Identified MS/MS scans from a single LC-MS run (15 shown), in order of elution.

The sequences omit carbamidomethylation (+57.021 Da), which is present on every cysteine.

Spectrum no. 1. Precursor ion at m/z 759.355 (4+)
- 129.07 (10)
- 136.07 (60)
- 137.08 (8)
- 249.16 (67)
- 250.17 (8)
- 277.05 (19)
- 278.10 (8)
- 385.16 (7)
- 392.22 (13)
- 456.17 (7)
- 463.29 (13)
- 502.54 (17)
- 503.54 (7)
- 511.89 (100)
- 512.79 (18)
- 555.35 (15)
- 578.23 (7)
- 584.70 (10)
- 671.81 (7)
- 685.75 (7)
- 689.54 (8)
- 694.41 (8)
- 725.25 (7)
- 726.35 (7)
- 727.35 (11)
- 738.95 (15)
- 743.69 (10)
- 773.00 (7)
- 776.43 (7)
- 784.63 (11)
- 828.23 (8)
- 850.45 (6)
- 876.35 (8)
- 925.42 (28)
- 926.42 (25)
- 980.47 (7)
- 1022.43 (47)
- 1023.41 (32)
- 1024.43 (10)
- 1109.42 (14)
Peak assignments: {"y3": 385.16, "y4": 456.17, "y7": 727.35, "y8": 828.23, "y9": 925.42, "y9(2+)": 463.29, "y10": 1022.43, "y10(2+)": 511.89, "y11": 1109.42, "y11(2+)": 555.35, "y14(2+)": 685.75, "b2": 277.05, "b3": 392.22, "b15(2+)": 689.54, "b16(2+)": 725.25, "b19(2+)": 876.35, "y1-H2O": 129.07, "a2": 249.16, "imm Y": 136.07, "y10 13C": 1023.41}
Candidates:
- YLDSSTSSGSHGAAGATNSSSSPPTTVAAHTK (very likely)
Intensity explained: 70%

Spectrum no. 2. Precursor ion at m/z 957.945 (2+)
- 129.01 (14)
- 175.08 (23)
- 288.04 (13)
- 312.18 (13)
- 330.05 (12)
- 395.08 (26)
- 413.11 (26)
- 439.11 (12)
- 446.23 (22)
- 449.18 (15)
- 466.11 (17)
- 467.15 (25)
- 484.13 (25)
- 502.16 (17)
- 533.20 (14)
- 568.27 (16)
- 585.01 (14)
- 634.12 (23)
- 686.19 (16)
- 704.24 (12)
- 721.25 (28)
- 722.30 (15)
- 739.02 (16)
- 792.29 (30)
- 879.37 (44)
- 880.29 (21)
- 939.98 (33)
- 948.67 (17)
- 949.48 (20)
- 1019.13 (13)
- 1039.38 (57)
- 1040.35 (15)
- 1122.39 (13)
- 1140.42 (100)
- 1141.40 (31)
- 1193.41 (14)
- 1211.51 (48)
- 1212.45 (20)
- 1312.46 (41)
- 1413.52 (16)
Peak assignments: {"y1": 175.08, "y2": 288.04, "y4": 446.23, "y5": 533.20, "y6": 634.12, "y7": 721.25, "y8": 792.29, "y9": 879.37, "y10": 1039.38, "y11": 1140.42, "y12": 1211.51, "y13": 1312.46, "y14": 1413.52, "b2": 129.01, "b4": 330.05, "b6": 502.16, "b8": 704.24, "y11-H2O": 1122.39, "y12-H2O": 1193.41, "b5-H2O": 413.11, "b6-H2O": 484.13, "b8-H2O": 686.19, "parent-H2O(2+)": 948.67, "y7 13C": 722.30, "y9 13C": 880.29, "y10 13C": 1040.35, "y11 13C": 1141.40, "y12 13C": 1212.45}
Candidates:
- GANSTATTATCSASTSSALR (near certain)
Intensity explained: 77%; Source protein: Polycomb protein Sfmbt (Sfmbt, Q9VK33); Location: 269-288

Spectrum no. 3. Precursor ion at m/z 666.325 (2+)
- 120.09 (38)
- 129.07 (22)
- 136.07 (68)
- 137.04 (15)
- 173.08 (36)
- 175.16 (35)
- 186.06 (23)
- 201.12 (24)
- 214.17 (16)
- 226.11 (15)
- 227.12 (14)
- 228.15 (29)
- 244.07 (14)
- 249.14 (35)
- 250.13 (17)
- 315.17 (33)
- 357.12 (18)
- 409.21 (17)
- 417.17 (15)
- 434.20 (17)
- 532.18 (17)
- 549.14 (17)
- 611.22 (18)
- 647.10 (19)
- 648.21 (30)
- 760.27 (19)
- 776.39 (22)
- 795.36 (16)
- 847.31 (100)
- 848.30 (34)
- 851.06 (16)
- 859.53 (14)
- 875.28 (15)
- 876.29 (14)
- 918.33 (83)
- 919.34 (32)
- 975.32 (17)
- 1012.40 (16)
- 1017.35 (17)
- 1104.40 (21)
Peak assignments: {"y1": 175.16, "y3": 417.17, "y4": 532.18, "y5": 647.10, "y6": 760.27, "y7": 847.31, "y8": 975.32, "y9": 1104.40, "b2": 228.15, "b3": 357.12, "y7 13C": 848.30}
Candidates:
- INEQSLDDLER (near certain)
Intensity explained: 31%; Source protein: RE23139p1 (CG32920, Q9VEC8); Location: 109-119

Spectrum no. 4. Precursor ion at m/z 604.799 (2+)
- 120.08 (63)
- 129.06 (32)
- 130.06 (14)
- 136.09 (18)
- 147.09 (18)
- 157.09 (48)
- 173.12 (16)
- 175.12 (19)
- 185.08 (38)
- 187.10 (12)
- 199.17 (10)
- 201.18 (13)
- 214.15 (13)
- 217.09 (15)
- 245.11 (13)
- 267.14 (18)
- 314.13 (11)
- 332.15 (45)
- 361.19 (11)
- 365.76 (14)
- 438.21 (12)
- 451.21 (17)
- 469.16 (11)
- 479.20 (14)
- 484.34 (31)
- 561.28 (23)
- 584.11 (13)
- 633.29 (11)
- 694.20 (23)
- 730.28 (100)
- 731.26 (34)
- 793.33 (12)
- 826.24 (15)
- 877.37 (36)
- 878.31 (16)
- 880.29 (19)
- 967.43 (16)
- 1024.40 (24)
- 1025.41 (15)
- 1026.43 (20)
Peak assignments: {"y1": 147.09, "y3": 361.19, "y6": 633.29, "y7": 730.28, "y7(2+)": 365.76, "y8": 877.37, "y9": 1024.40, "y10(2+)": 561.28, "b2": 185.08, "b3": 332.15, "b4": 479.20, "y1-H2O": 129.06, "y2-NH3": 245.11, "b3-H2O": 314.13, "a2": 157.09, "a4": 451.21, "imm F": 120.08, "y7 13C": 731.26, "y8 13C": 878.31, "y9 13C": 1025.41}
Candidates:
- SPFFPNSAVDK (near certain)
Intensity explained: 65%

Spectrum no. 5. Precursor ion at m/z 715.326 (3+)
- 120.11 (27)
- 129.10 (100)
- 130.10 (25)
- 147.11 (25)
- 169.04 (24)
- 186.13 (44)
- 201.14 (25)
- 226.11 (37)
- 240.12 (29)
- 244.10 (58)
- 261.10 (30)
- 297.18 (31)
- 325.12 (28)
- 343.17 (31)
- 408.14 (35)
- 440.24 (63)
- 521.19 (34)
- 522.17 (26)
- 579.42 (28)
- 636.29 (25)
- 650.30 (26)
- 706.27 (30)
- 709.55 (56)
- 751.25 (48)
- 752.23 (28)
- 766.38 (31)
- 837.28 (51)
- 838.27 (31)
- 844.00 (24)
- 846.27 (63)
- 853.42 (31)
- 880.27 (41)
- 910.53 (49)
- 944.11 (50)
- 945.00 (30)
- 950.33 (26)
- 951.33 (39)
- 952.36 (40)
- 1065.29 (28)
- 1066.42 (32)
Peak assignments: {"y1": 147.11, "y2": 261.10, "y3": 408.14, "y4": 521.19, "y5": 650.30, "y6": 751.25, "y7": 880.27, "y8": 951.33, "b5": 636.29, "b7": 837.28, "b8": 950.33, "b9": 1065.29, "y1-H2O": 129.10, "y2-NH3": 244.10, "b6-NH3": 706.27, "parent-H2O(3+)": 709.55, "imm F": 120.11, "y6 13C": 752.23, "b7 13C": 838.27}
Candidates:
- KFDMNSNIDQAETEIM(+15.99)NK (near certain)
Intensity explained: 50%; Source protein: Uncharacterized protein, isoform D (Dmel\CG31974, M9PDQ9); Location: 198-215

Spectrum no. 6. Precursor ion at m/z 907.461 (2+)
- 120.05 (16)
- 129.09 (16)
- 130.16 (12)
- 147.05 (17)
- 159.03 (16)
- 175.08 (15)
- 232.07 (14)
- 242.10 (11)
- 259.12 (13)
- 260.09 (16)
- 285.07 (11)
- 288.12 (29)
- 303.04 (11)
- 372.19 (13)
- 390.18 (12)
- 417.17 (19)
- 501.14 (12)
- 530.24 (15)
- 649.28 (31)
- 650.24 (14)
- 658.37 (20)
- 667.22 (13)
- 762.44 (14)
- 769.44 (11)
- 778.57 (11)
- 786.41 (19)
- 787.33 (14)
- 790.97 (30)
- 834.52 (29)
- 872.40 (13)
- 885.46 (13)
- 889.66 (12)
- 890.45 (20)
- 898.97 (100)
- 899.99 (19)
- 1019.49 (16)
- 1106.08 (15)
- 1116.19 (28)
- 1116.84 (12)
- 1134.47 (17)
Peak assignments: {"y1": 147.05, "y5": 649.28, "y6": 786.41, "y7": 885.46, "y1-H2O": 129.09, "b3-NH3": 372.19, "b4-NH3": 501.14, "a2": 232.07, "y2-H2O or b2-H2O": 242.10, "b2 or y2": 260.09, "b14(2+) or y14-H2O(2+)": 834.52, "y5 13C": 650.24}
Candidates:
- QMEELGQLVHPEYLK (very likely)
Intensity explained: 28%

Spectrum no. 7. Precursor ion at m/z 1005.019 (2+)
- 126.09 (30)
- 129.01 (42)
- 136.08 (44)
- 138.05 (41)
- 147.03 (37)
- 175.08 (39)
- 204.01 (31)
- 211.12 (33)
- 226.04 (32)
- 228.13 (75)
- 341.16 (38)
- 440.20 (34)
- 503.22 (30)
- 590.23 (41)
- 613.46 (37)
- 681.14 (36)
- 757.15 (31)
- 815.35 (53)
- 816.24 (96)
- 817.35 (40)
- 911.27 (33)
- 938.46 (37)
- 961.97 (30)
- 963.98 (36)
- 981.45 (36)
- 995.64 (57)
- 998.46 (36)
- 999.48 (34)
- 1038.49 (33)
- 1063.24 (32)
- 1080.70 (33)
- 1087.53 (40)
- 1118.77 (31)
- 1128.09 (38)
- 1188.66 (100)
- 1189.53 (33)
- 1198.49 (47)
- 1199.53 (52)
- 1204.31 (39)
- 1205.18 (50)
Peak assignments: {"y1": 147.03, "y4": 503.22, "y5": 590.23, "y8": 911.27, "y9": 998.46, "y11": 1198.49, "b2": 228.13, "b3": 341.16, "y1-H2O": 129.01, "imm Y": 136.08}
Candidates:
- INLNTAALTVSSAYSNQNK (very likely)
Intensity explained: 25%

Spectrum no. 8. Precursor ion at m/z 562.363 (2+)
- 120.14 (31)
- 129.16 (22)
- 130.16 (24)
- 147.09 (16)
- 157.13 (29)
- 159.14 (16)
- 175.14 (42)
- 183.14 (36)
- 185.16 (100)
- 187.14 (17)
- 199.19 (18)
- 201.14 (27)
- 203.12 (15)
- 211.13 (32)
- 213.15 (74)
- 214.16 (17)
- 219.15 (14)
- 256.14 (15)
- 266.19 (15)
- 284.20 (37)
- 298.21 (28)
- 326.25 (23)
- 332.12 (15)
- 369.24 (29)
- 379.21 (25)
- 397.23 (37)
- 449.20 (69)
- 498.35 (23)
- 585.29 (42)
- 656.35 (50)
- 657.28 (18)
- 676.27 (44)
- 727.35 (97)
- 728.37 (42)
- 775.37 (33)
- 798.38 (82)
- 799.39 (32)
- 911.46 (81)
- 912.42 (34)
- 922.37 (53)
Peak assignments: {"y1": 175.14, "y4": 498.35, "y5": 585.29, "y6": 656.35, "y7": 727.35, "y8": 798.38, "y9": 911.46, "b2": 213.15, "b3": 326.25, "b4": 397.23, "y1-H2O": 157.13, "b4-H2O": 379.21, "a2": 185.16, "a3": 298.21, "a4": 369.24, "y6 13C": 657.28, "y7 13C": 728.37, "y8 13C": 799.39, "y9 13C": 912.42}
Candidates:
- LVLAAASPLIR (near certain)
Intensity explained: 61%; Source protein: Transcription factor Ken (ken, O77459); Location: 50-60

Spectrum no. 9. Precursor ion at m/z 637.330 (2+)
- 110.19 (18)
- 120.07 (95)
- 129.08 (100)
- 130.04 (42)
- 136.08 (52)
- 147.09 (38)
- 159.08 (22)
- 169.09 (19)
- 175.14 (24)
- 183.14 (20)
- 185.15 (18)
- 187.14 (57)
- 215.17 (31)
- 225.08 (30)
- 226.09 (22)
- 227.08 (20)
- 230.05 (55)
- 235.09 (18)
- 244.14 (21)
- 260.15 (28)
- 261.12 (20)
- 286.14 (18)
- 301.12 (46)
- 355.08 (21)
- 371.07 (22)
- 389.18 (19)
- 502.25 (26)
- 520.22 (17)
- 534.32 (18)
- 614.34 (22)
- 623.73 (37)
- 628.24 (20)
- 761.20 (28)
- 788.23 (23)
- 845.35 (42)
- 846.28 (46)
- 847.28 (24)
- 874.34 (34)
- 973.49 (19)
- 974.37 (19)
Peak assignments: {"y1": 147.09, "y2": 261.12, "y7": 874.34, "y8": 973.49, "b2": 230.05, "b3": 301.12, "y1-H2O": 129.08, "y2-NH3": 244.14, "parent-H2O(2+)": 628.24, "imm W": 159.08}
Candidates:
- DNAVISNLWNK (near certain)
Intensity explained: 30%

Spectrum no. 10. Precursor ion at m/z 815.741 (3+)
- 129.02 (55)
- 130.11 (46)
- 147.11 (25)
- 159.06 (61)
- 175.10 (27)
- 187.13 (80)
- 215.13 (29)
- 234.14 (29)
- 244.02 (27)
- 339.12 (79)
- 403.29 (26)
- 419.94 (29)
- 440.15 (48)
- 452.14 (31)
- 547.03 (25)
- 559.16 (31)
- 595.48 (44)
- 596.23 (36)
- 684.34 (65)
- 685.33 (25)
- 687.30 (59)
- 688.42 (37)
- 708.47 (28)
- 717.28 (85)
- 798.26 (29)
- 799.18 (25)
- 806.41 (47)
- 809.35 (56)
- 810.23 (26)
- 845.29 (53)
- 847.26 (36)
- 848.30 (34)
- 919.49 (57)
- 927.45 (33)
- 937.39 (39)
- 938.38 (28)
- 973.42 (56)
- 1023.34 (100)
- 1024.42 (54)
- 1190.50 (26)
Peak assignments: {"y1": 147.11, "y6": 687.30, "y7": 847.26, "b6": 684.34, "b9": 937.39, "y1-H2O": 129.02, "b3-H2O": 339.12, "b16-H2O(2+) or b9-H2O": 919.49, "imm W": 159.06, "b6 13C": 685.33, "b9 13C": 938.38}
Candidates:
- TRVPMVPVGWSEMQCPQTTIK (very likely)
Intensity explained: 31%; Source protein: Csl4 (Csl4, Q9VKJ4); Location: 166-186

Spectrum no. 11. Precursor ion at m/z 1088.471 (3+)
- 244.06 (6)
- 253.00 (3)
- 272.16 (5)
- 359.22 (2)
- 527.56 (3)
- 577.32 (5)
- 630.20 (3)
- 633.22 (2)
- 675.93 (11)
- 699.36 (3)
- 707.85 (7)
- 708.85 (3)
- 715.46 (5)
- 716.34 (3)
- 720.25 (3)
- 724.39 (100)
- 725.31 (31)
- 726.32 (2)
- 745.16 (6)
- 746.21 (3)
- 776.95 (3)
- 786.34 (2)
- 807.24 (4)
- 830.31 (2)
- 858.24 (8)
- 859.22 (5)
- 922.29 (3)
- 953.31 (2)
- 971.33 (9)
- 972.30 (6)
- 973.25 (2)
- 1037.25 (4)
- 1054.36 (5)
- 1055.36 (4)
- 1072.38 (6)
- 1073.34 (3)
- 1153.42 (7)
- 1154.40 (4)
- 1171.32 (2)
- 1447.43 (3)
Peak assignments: {"y2": 272.16, "y3": 359.22, "y5": 633.22, "y6": 720.25, "y7": 807.24, "y8": 922.29, "y9": 1037.25, "y12(2+)": 675.93, "y13": 1447.43, "y13(2+)": 724.39, "b2": 253.00, "b5": 630.20, "b6": 745.16, "b7": 858.24, "b8": 971.33, "b9": 1072.38, "b12(2+)": 707.85, "b8-H2O": 953.31, "b9-H2O": 1054.36, "b10-H2O": 1153.42, "a7": 830.31, "b6 13C": 746.21, "b7 13C": 859.22, "b8 13C": 972.30, "b9-H2O 13C": 1055.36, "b9 13C": 1073.34, "b10-H2O 13C": 1154.40}
Candidates:
- DHTEFDLLTVNESSVEPPTDDDSSCNSPR (near certain)
Intensity explained: 76%; Source protein: Eukaryotic translation initiation factor 3 subunit D-1 (eIF3d1, Q9VCK0); Location: 288-316

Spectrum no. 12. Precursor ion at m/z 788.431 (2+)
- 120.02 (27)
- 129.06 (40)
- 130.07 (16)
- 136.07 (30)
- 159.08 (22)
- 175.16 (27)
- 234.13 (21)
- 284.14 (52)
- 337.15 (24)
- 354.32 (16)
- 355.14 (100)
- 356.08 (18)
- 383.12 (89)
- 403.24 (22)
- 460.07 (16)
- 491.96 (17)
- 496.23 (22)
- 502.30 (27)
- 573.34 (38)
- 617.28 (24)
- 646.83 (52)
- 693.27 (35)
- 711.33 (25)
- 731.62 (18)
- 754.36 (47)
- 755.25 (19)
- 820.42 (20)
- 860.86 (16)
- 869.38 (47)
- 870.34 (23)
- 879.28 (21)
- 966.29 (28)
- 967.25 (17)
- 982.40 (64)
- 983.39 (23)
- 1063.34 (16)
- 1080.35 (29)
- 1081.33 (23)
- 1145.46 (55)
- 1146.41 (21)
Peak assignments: {"y1": 175.16, "y4": 502.30, "y5": 617.28, "y6": 754.36, "y7": 869.38, "y8": 982.40, "y8(2+)": 491.96, "y9": 1145.46, "y9(2+)": 573.34, "y10(2+)": 646.83, "b3": 284.14, "a4": 403.24, "imm F": 120.02, "imm Y": 136.07, "y6 13C": 755.25, "y7 13C": 870.34, "y8 13C": 983.39, "y9 13C": 1146.41}
Candidates:
- LGLFYLDHDLITR (near certain)
Intensity explained: 49%; Source protein: 26S proteasome non-ATPase regulatory subunit 6 (Rpn7, Q9V3G7); Location: 147-159

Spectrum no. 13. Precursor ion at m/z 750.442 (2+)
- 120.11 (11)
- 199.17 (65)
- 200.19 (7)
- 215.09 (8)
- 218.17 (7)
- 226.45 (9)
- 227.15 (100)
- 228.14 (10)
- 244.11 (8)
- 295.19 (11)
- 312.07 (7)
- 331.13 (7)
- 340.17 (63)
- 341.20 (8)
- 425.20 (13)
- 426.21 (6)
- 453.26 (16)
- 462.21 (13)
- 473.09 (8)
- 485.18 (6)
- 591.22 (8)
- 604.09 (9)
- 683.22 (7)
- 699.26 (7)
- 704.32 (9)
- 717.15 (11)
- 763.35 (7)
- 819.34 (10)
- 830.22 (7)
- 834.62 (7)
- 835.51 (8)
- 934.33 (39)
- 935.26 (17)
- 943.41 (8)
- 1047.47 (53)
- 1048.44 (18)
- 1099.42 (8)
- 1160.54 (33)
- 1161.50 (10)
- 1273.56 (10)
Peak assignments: {"y2": 218.17, "y3": 331.13, "y4": 462.21, "y5": 591.22, "y6": 704.32, "y7": 819.34, "y8": 934.33, "y9": 1047.47, "y10": 1160.54, "y11": 1273.56, "b2": 227.15, "b3": 340.17, "b4": 453.26, "a2": 199.17, "a3": 312.07, "a4": 425.20, "y8 13C": 935.26, "y9 13C": 1048.44, "y10 13C": 1161.50}
Candidates:
- LLLLIDDIEMIAK (near certain)
Intensity explained: 75%; Source protein: Mediator of RNA polymerase II transcription subunit 4 (MED4, Q9VS38); Location: 11-23

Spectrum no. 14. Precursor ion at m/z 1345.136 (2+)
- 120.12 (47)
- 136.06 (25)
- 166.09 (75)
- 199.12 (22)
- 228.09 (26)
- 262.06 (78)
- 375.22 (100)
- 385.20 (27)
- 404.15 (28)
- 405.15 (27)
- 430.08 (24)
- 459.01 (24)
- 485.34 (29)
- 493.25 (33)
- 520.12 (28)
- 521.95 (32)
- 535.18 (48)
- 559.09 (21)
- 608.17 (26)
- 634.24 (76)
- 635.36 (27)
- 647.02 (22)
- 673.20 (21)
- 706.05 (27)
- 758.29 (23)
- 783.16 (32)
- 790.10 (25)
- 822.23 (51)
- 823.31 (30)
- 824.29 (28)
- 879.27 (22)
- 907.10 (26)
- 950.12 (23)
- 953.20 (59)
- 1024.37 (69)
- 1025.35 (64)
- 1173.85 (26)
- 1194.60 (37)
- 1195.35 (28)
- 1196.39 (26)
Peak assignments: {"y4": 404.15, "y5": 535.18, "y6": 634.24, "y8": 822.23, "y9": 953.20, "y10": 1024.37, "y12": 1194.60, "b2": 262.06, "b3": 375.22, "b4-H2O": 520.12, "b7-NH3": 879.27, "imm Y": 136.06, "y6 13C": 635.36, "y8 13C": 823.31}
Candidates:
- FNLYQDDAVTGEAAGIAMGMVMLGSK (very likely)
Intensity explained: 46%; Source protein: 26S proteasome non-ATPase regulatory subunit 1 (Rpn2, Q9V3P6); Location: 514-539

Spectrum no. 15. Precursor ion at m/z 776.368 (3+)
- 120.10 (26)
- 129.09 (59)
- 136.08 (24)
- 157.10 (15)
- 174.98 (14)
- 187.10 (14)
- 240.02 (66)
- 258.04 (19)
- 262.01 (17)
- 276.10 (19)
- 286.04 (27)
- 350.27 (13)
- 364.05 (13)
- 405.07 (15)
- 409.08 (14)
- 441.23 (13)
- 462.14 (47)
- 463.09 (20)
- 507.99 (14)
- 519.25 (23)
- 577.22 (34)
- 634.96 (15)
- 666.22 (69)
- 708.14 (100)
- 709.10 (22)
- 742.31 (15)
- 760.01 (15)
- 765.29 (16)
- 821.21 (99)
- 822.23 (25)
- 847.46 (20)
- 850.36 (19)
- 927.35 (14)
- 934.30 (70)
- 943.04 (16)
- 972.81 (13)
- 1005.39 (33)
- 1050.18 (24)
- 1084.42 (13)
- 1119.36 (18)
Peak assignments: {"y1": 174.98, "y2": 276.10, "y4": 462.14, "y5": 577.22, "y6": 708.14, "y7": 821.21, "y8": 934.30, "y9": 1005.39, "y10": 1119.36, "b2": 258.04, "b4": 519.25, "b5": 666.22, "b6": 765.29, "y1-H2O": 157.10, "b2-H2O": 240.02, "b3 or y3": 405.07, "imm F": 120.10, "y4 13C": 463.09, "y6 13C": 709.10, "y7 13C": 822.23}
Candidates:
- (+42.01)-SQFNFVSDLQNALIMDGETR (near certain)
Intensity explained: 67%; Source protein: Cell division cycle protein 20 homolog (fzy, Q6NR32); Location: 2-21

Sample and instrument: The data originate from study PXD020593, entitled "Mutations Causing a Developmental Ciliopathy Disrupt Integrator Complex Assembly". Organisms in this study: Drosophila melanogaster and Homo sapiens. Sample details: strain: S2. The digest was prepared with trypsin. Spectra from Orbitrap Fusion. Fragments were measured at unit resolution, so match them within 0.5 m/z.